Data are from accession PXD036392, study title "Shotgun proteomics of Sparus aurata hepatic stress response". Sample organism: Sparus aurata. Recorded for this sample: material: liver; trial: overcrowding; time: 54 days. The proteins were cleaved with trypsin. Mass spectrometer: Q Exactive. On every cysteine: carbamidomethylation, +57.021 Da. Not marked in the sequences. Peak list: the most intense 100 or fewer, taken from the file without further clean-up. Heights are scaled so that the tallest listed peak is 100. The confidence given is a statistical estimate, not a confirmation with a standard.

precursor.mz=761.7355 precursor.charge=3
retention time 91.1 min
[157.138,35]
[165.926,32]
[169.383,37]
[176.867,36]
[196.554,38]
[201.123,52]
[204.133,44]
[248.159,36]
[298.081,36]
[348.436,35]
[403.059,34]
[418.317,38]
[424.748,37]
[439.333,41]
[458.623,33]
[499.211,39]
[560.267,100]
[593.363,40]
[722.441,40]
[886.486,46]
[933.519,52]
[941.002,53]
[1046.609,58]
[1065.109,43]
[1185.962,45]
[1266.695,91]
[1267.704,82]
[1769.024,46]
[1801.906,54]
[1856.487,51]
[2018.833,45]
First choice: ISMAGVTSGNVGYLAHGIHAVTK (confidence 0.90)
Mods: none
Calculated mass: 2282.1841 Da
Precursor error: +0.2 ppm
Matched intensity: 29%
Bonds covered: 6 of 22
Protein: Aspartate aminotransferase (GOT2, A0A671UCE4)
Position in protein: 406-428
Protein's organism: Sparus aurata
Measured neutral mass: 2282.185 Da
Residues whose order the peaks leave open: I1-S2, M3-A4, G5-V11, G12-Y13, A15-V21, T22-K23
Annotated peaks: 201.123 -> b2, 248.159 -> y2, 933.519 -> y9, 941.002 -> y19++, 1046.609 -> y10, 1266.695 -> y12, 1267.704 -> y12 isotope